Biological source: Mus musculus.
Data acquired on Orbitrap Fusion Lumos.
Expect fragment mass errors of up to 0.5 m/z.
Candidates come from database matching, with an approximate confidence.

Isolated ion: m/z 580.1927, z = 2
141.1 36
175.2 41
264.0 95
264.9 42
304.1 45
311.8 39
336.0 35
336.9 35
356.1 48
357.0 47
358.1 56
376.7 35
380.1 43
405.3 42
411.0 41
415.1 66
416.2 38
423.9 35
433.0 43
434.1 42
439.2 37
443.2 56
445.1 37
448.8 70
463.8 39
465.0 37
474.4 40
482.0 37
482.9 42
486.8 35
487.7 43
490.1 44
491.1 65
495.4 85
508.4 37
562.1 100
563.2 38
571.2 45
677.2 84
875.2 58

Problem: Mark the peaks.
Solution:
m/z 175.2: y1
m/z 304.1: y2
m/z 336.0: b3-H2O
m/z 433.0: y3
m/z 482.9: b4
m/z 562.1: y4
m/z 563.2: y4+i
m/z 571.2: prec-H2O^2
m/z 677.2: y5
m/z 875.2: y7-H3PO4

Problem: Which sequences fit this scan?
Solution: ADS[Phospho]EDEEER 0.99

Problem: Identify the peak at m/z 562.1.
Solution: The ion at m/z 562.1 is y4, corresponding to the last 4 residues (EEER), charge 1+.

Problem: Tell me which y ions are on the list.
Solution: y1, y2, y3, y4 and y5.

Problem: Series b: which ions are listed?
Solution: b4.

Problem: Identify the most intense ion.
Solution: The ion at m/z 562.1 is y4, corresponding to the last 4 residues (EEER), charge 1+.